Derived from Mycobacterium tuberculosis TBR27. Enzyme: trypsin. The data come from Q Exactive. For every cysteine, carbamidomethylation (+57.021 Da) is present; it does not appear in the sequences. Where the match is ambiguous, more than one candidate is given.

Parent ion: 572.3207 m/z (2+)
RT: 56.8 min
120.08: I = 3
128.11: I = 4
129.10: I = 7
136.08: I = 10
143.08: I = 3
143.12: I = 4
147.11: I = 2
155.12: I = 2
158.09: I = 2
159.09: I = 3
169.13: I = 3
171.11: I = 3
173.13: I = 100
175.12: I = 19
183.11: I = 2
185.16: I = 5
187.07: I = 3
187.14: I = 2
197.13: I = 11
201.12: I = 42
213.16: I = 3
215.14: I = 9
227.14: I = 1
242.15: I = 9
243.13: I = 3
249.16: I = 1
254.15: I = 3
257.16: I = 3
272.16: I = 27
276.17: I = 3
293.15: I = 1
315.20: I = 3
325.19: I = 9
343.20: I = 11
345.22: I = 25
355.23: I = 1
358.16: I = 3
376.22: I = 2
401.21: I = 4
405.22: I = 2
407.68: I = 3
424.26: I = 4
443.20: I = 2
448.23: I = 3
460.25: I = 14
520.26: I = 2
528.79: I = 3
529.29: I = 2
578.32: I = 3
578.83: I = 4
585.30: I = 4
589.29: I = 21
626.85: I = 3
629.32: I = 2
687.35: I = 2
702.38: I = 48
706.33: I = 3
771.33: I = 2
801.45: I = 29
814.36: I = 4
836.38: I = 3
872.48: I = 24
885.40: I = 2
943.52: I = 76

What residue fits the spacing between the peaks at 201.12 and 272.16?
The spacing comes out at 71.04. That corresponds to alanine (A), residue mass 71.04.

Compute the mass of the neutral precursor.
Mass (neutral) 1142.627 Da, computed as (m/z − 1.00728) × 2.

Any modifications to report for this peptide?
No, nothing to report.

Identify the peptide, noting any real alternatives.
{"TVAAVLEDAVR": "near certain"}

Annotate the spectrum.
143.08	AA internal
143.12	VA-CO internal
158.09	y1-NH3
171.11	VA internal
173.13	a2
175.12	y1
183.11	b2-H2O
185.16	VL-CO internal
187.07	DA internal
201.12	b2
213.16	VL internal
215.14	LE-CO internal
242.15	VAA internal
243.13	LE internal
254.15	b3-H2O
257.16	y2-NH3
272.16	b3
315.20	a4
325.19	b4-H2O
343.20	b4
345.22	y3
355.23	AAVL internal
358.16	LED internal
424.26	b5-H2O
460.25	y4
589.29	y5
702.38	y6
801.45	y7
872.48	y8
943.52	y9